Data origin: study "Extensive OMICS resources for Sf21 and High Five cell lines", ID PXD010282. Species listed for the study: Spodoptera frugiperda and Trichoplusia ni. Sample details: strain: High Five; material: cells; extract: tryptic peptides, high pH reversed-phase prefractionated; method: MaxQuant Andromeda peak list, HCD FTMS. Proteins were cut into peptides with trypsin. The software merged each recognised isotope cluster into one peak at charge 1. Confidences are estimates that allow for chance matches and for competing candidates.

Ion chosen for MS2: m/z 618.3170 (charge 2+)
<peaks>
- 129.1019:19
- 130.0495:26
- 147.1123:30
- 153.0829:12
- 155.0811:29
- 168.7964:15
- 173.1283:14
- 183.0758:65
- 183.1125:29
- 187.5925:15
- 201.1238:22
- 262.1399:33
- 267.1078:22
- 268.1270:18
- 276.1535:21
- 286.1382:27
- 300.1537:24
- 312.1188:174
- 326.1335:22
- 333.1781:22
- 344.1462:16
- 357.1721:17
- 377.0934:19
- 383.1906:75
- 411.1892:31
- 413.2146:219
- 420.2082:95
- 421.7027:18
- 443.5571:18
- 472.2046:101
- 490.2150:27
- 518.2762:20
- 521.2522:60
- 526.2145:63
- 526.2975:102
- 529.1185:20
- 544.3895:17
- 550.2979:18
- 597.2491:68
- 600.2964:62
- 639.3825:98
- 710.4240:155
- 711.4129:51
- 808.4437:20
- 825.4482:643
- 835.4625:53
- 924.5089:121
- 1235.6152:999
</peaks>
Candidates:
#1 [Gln->pyro-Glu]-QAEVDALLHEK (very high, 99%)
Elemental formula: C54H86N14O19
Monoisotopic mass: 1234.6194 Da
Precursor mass error: +0.1 ppm
Matched intensity: 53%
Precursor neutral mass: 1234.619 Da
Residues the ladder does not order: Q1-A2
Peak annotations:
<peaks>
- 129.1019:19 "y1-H2O"
- 130.0495:26 "n/a"
- 147.1123:30 "y1"
- 153.0829:12 "n/a"
- 155.0811:29 "a2"
- 168.7964:15 "n/a"
- 173.1283:14 "n/a"
- 183.0758:65 "b2"
- 183.1125:29 "n/a"
- 187.5925:15 "n/a"
- 201.1238:22 "n/a"
- 262.1399:33 "n/a"
- 267.1078:22 "internal HE"
- 268.1270:18 "n/a"
- 276.1535:21 "y2"
- 286.1382:27 "internal VDA"
- 300.1537:24 "internal AEV"
- 312.1188:174 "b3"
- 326.1335:22 "internal EVD-H2O"
- 333.1781:22 "n/a"
- 344.1462:16 "internal EVD"
- 357.1721:17 "n/a"
- 377.0934:19 "n/a"
- 383.1906:75 "a4"
- 411.1892:31 "b4"
- 413.2146:219 "y3"
- 420.2082:95 "n/a"
- 421.7027:18 "n/a"
- 443.5571:18 "n/a"
- 472.2046:101 "n/a"
- 490.2150:27 "n/a"
- 518.2762:20 "y9-H2O++"
- 521.2522:60 "n/a"
- 526.2145:63 "b5"
- 526.2975:102 "y4"
- 529.1185:20 "n/a"
- 544.3895:17 "n/a"
- 550.2979:18 "n/a"
- 597.2491:68 "b6"
- 600.2964:62 "n/a"
- 639.3825:98 "y5"
- 710.4240:155 "y6"
- 711.4129:51 "n/a"
- 808.4437:20 "n/a"
- 825.4482:643 "y7"
- 835.4625:53 "n/a"
- 924.5089:121 "y8"
- 1235.6152:999 "n/a"
</peaks>